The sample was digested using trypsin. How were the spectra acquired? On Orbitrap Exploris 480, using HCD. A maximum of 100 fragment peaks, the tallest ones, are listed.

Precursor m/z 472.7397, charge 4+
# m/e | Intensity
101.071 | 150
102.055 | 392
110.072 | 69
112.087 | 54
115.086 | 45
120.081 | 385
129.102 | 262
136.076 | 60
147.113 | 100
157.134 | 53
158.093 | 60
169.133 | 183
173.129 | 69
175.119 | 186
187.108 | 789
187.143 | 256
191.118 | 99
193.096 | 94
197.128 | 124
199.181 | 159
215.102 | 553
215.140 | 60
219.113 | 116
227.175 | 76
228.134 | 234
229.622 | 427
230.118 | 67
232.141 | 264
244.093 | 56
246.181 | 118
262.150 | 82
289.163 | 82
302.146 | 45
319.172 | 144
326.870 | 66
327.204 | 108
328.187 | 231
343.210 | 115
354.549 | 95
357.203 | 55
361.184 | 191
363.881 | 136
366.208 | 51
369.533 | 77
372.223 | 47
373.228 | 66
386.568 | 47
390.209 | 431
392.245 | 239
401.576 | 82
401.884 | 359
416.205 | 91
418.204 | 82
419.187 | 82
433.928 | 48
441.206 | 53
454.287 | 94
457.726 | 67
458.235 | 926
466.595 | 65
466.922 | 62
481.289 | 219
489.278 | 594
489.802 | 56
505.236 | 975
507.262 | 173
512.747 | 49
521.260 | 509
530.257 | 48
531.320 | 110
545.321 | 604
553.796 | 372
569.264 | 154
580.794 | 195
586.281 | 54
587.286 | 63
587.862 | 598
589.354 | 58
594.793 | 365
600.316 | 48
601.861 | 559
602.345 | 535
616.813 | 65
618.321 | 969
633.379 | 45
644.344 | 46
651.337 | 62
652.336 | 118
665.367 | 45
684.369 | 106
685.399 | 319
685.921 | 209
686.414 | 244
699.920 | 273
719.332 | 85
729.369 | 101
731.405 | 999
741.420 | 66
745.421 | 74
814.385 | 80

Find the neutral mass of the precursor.
1886.930 Da [(m/z − 1.00728) × 4].

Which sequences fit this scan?
FAEKNSHQVFLEPEGR
Match confidence: 99%

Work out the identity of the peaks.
{"y4": 458.235, "b9 2+": 521.260, "y4 2+": 229.622, "immonium E": 102.055, "immonium F": 120.081, "b10 2+": 594.793, "y2": 232.141, "y3": 361.184, "y1": 175.119, "y5-H2O": 569.264, "immonium Q": 101.071, "b2": 219.113, "a2": 191.118, "b7": 814.385, "immonium H": 110.072, "b4-NH3 2+": 230.118, "y5": 587.286, "b11 2+": 651.337, "y1-NH3": 158.093, "immonium R-NH3": 112.087, "b10-NH3 2+": 586.281, "y4-NH3": 441.206, "b9-NH3 2+": 512.747}

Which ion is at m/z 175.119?
The identity of the m/z 175.119 peak is y1: the last residue (R), charge 1+.

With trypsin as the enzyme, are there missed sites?
1, on the C-terminal side of K4.